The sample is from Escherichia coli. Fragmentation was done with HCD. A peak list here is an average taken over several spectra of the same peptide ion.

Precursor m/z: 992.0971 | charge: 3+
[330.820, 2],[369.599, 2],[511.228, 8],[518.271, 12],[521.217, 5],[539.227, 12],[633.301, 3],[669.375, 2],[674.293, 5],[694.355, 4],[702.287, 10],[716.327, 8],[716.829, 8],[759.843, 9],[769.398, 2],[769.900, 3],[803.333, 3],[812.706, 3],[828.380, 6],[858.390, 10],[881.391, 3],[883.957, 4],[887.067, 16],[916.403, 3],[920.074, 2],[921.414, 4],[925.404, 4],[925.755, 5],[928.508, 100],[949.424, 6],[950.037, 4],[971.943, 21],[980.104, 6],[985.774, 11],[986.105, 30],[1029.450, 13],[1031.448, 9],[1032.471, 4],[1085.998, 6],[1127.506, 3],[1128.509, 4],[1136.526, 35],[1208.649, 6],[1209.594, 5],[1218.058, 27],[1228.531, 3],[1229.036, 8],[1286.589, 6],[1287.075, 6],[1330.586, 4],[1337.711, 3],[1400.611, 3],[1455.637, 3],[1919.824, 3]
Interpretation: GAADSHYTLDTWHSPMGDGGREDTQNR (99%)
Mods: none
Elemental formula: C122H180N40O46S
Backbone bonds with an ion: 14 of 26
Residues the ladder does not order: G1-A2, A3-D4, T11-H13, P15-D18, G19-E22, T24-N26
Matched peaks:
986.105 → precursor-H2O³⁺
518.271 → y4
539.227 → b6
702.287 → b7
1031.448 → b10
716.829 → y13²⁺
511.228 → a6
1229.036 → b23²⁺
1287.075 → y22²⁺
949.424 → y25³⁺
521.217 → b6-H2O
674.293 → a7
1330.586 → y23²⁺
1032.471 → y9
1128.509 → y20-NH3²⁺
1455.637 → b13
1400.611 → b26²⁺
633.301 → y5
916.403 → b9
803.333 → b8